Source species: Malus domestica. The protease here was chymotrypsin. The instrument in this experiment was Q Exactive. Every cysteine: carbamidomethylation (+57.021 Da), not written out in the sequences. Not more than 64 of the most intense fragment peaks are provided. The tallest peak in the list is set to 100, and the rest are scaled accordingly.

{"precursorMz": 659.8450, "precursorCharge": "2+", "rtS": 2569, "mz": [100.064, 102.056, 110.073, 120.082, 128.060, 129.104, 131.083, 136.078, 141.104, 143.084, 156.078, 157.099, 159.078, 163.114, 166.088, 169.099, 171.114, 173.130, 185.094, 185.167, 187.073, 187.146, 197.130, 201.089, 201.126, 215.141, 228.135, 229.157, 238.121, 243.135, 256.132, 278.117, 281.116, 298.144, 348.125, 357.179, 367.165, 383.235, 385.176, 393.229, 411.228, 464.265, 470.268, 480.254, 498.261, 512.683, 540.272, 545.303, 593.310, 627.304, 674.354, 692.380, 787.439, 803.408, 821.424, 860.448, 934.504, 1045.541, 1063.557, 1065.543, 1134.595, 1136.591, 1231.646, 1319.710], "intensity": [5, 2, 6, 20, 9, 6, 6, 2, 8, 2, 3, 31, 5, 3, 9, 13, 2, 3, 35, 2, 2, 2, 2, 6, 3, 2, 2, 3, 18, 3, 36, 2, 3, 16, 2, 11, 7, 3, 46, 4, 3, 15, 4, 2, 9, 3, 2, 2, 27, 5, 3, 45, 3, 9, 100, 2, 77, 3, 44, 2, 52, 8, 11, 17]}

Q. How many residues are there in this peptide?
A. Peptide length = 12 residues.

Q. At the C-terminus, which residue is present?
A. Residue: phenylalanine (F).

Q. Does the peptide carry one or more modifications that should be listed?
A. Yes: deamidation on Q6.

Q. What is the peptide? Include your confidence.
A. SPAEIQ(deam)VEAARF, 0.99

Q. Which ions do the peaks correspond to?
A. immonium E (102.056) | immonium F (120.082) | int(PA-CO) (141.104) | int(AA) (143.084) | a2 (157.099) | y1 (166.088) | int(PA) (169.099) | b2 (185.094) | int(AE) (201.089) | int(EI-CO) (215.141) | a3 (228.135) | b3-H2O (238.121) | int(EI) (243.135) | b3 (256.132) | int(PAE) (298.144) | a4 (357.179) | b4-H2O (367.165) | b4 (385.176) | y3 (393.229) | int(PAEI) (411.228) | y4 (464.265) | a5 (470.268) | b5-H2O (480.254) | b5 (498.261) | int(PAEIQ(deam)) (540.272) | y5 (593.310) | b6 (627.304) | y6 (692.380) | y7-H2O (803.408) | y7 (821.424) | y8 (934.504) | y9-H2O (1045.541) | y9 (1063.557) | y10 (1134.595) | y11 (1231.646)

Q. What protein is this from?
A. AP2 domain class transcription factor (AP2D6, D5L0Z0), residues 105 to 116 (not unique: other genes encoding it, 2).

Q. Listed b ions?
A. b2, b3, b4, b5 and b6.

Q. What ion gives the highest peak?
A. The peak at m/z 821.424 is the ion y7, which here means the last 7 residues (QVEAARF), charge 1+.